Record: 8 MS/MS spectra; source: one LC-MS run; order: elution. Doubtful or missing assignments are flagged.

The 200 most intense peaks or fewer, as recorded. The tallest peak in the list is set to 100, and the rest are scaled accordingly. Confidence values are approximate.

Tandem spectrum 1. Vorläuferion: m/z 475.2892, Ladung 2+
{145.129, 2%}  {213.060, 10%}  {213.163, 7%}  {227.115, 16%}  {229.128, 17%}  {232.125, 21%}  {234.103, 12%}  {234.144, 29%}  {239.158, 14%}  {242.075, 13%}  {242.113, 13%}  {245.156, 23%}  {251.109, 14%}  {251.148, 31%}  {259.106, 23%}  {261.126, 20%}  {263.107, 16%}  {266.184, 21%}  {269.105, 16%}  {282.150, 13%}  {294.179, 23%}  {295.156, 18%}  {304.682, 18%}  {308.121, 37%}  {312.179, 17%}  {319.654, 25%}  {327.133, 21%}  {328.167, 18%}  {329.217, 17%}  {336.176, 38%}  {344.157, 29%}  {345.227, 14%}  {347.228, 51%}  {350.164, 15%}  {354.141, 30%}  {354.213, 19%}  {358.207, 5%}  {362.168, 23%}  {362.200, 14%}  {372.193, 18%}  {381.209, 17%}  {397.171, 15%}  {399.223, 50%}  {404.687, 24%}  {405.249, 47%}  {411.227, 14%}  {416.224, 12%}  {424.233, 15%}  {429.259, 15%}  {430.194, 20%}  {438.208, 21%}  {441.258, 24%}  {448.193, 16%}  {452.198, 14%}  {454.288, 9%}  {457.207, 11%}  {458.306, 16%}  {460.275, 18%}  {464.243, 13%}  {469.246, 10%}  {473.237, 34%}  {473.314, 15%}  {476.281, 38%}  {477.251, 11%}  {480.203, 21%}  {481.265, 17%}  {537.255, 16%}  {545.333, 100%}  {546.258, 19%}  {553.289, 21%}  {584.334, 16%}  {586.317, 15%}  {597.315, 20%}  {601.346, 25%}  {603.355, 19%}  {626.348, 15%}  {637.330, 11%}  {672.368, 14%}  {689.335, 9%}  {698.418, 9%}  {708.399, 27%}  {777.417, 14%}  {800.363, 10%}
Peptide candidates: no peptide assigned
Precursor neutral mass: 948.564 Da

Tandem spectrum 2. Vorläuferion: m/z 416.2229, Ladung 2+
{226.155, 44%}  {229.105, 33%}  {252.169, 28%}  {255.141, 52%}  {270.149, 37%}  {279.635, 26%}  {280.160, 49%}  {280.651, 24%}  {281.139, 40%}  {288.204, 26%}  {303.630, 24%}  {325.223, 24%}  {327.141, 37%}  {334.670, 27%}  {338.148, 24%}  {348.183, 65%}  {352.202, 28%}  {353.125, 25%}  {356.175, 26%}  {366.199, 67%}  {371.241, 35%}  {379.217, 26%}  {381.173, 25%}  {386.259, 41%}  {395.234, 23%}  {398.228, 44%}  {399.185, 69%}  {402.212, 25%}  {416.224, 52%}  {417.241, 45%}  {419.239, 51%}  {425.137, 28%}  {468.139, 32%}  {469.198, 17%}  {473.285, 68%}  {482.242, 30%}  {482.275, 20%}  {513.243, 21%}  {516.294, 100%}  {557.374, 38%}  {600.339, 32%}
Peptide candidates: {"LSDPMIR": "50%"}
Precursor neutral mass: 830.431 Da
Fragment ions:
  288.20 y2+
  402.21 y3-NH3+
  416.22 precursor++
  419.24 y3+
  516.29 y4+

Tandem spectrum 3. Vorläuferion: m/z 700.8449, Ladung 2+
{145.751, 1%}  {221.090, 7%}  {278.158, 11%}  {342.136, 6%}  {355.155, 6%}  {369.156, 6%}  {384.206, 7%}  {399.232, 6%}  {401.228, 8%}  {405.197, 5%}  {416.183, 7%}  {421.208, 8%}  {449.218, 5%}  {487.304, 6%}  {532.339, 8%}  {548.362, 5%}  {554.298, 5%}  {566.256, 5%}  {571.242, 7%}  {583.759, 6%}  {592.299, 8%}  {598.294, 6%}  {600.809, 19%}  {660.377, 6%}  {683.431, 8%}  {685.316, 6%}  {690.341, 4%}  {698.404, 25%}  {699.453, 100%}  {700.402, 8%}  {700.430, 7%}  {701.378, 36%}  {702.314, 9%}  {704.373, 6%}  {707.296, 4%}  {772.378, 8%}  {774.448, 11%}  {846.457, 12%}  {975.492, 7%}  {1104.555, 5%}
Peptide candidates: unknown
Precursor neutral mass: 1399.675 Da

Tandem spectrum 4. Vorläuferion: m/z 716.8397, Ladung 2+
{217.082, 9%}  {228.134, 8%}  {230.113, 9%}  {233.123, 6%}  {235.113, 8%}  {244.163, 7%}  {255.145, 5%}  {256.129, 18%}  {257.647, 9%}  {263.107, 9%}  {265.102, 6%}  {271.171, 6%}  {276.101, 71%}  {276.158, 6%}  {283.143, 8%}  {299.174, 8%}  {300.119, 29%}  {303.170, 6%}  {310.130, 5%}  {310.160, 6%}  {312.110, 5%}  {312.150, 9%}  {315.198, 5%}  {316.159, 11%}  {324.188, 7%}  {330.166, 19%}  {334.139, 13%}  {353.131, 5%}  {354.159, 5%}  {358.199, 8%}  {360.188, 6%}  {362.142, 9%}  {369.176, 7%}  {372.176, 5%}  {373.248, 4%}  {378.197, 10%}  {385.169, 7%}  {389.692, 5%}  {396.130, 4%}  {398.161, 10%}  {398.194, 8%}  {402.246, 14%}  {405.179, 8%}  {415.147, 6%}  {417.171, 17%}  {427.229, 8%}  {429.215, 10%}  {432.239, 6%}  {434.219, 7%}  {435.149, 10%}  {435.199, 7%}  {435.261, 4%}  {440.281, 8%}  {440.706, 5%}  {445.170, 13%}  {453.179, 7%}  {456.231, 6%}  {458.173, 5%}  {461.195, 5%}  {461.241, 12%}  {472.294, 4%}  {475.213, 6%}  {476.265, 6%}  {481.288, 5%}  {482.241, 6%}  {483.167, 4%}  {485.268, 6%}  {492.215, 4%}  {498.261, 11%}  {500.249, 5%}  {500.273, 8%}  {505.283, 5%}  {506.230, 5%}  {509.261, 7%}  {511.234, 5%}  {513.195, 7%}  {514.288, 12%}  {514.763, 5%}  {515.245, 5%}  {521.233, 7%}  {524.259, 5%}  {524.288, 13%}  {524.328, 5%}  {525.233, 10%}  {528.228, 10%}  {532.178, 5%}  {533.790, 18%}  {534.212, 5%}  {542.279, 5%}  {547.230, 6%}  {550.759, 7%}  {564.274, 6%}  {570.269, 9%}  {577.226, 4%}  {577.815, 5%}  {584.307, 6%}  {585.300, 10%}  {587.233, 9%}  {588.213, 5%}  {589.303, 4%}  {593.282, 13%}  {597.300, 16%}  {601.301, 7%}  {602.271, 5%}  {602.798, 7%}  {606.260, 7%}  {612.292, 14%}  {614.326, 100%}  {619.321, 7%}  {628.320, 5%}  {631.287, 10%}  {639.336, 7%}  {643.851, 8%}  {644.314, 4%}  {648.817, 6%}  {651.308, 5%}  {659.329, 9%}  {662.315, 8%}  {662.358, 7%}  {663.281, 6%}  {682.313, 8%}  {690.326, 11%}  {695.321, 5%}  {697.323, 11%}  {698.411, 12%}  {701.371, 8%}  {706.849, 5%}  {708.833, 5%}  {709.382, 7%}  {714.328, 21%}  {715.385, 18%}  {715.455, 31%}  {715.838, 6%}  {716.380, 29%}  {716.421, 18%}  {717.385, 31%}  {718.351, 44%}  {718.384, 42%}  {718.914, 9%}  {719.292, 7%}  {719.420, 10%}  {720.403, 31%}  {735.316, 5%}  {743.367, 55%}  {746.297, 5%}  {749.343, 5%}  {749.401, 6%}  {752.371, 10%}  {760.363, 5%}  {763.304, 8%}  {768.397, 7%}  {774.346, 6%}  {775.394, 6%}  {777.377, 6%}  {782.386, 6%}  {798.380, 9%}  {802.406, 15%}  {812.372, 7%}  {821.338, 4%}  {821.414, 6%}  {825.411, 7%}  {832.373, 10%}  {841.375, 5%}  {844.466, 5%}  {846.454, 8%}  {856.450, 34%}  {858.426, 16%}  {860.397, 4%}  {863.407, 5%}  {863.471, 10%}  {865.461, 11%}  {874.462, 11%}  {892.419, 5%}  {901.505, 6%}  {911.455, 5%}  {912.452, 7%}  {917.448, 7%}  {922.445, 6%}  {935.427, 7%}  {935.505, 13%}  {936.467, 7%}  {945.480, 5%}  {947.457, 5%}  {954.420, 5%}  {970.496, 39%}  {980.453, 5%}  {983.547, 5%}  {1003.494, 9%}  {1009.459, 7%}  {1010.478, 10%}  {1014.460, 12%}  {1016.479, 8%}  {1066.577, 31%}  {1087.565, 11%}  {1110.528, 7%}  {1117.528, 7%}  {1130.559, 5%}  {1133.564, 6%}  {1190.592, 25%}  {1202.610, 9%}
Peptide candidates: no peptide assigned
Precursor neutral mass: 1431.665 Da

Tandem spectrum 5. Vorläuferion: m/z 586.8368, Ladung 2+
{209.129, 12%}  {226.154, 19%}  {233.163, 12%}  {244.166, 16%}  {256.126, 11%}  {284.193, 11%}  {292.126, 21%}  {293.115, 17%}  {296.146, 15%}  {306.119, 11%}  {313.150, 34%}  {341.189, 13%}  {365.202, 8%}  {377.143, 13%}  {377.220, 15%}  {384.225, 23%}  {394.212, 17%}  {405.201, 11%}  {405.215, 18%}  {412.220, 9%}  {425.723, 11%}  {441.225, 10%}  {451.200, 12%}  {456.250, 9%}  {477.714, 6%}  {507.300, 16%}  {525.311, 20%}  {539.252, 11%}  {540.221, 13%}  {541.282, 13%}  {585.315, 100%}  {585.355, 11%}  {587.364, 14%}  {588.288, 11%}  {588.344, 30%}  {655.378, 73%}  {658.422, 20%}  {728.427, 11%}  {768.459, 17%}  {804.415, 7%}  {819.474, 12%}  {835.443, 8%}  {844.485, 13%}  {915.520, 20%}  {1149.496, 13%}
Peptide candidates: {"SGFIIPQSVPK": "80%"}
Precursor neutral mass: 1171.659 Da
Fragment ions:
  226.15 y2-H2O+
  244.17 y2+
  292.13 b3+
  313.15 int PQS
  377.22 a4+
  405.22 b4+
  412.22 int PQSV
  655.38 y6+
  768.46 y7+

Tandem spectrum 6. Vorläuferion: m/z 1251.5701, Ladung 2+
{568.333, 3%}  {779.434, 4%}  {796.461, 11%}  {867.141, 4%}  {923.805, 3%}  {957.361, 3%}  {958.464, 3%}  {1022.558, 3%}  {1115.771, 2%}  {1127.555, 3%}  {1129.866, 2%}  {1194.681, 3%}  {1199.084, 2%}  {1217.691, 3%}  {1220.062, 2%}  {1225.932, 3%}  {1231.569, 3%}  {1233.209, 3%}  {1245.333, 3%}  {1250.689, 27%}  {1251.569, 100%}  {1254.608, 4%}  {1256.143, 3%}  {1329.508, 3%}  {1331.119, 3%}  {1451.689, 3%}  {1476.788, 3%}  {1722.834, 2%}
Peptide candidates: {"ANDSYNDDMGVFSPIIDVSSVEK": "60%"}
Precursor neutral mass: 2501.126 Da
Fragment ions:
  1251.57 precursor++
  1329.51 b12+
  1476.79 y14+
  1722.83 y16+

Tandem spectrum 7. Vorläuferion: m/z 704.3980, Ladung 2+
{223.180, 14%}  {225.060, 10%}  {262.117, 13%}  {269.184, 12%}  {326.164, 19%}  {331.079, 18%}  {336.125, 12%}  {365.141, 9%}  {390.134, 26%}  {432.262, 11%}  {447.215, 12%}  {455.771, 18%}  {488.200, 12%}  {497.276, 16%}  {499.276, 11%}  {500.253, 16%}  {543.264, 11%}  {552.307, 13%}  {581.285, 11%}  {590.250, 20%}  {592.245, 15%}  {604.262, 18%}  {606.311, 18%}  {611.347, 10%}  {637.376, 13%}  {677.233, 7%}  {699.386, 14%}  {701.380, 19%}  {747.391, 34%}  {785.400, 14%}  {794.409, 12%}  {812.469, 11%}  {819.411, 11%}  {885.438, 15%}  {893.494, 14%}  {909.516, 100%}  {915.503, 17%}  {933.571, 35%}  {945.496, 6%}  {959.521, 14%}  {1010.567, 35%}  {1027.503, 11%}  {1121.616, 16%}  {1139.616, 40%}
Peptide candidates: unidentified
Precursor neutral mass: 1406.781 Da

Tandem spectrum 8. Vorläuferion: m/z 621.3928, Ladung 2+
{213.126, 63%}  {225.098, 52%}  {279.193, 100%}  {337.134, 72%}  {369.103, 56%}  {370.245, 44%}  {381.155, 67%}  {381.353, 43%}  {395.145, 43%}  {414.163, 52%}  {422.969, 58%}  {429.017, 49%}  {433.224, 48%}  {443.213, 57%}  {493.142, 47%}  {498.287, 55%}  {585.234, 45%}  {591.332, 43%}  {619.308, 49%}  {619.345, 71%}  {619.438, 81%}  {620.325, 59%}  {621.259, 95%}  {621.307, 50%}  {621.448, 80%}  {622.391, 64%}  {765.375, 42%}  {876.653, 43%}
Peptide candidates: no confident match
Precursor neutral mass: 1240.771 Da

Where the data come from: Species of origin: Arabidopsis thaliana. Proteins were subjected to digestion with trypsin. Spectrometer: maXis.